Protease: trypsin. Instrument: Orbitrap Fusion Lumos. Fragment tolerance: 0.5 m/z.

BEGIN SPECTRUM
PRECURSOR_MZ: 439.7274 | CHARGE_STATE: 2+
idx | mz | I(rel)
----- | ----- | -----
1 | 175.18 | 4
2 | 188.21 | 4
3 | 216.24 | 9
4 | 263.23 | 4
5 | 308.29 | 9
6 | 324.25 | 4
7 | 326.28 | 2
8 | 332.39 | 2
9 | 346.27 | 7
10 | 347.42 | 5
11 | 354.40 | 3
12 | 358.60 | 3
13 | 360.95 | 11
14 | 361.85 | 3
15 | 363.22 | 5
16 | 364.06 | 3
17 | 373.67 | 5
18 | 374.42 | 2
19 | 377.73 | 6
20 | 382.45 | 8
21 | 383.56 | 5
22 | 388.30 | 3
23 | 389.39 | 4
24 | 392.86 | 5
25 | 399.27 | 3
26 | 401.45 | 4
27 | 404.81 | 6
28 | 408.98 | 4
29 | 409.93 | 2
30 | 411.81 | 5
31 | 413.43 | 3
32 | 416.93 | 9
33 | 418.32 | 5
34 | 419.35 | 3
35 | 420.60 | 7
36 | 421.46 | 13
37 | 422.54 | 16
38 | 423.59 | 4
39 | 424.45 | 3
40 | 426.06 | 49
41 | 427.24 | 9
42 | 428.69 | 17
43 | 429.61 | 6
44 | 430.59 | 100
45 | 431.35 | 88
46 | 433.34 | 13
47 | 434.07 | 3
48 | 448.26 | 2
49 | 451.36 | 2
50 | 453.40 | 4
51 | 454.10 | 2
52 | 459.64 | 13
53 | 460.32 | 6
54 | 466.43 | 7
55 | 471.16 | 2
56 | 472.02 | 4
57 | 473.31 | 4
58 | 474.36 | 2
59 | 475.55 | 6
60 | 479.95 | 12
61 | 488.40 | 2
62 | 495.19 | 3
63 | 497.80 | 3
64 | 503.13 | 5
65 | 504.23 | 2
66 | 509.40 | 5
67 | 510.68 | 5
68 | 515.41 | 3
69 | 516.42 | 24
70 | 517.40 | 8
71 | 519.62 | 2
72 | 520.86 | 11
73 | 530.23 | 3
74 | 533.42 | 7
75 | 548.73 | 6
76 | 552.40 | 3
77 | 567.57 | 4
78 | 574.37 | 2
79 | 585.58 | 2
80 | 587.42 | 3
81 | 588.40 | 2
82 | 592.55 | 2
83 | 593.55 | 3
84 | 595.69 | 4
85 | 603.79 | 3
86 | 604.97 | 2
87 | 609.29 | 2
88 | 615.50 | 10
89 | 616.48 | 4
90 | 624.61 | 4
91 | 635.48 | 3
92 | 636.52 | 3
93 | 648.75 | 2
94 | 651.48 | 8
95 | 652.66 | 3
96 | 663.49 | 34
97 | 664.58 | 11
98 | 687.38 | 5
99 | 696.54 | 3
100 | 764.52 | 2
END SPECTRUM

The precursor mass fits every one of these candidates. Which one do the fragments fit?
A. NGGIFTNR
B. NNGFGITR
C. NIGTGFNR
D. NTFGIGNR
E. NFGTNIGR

Option D. Per candidate, the matched b and y ions number 4 for A, 6 for B, 5 for C, 12 for D and 5 for E.

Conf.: high
Fragment matches: y1 at 175.18 | y5 at 516.42 | y6 at 663.49 | y7 at 764.52 | b2 at 216.24 | b3 at 363.22 | b5 at 533.42 | b5-H2O at 515.41 | a2 at 188.21 | prec-H2O^2 at 430.59 | y5 isotope at 517.40 | y6 isotope at 664.58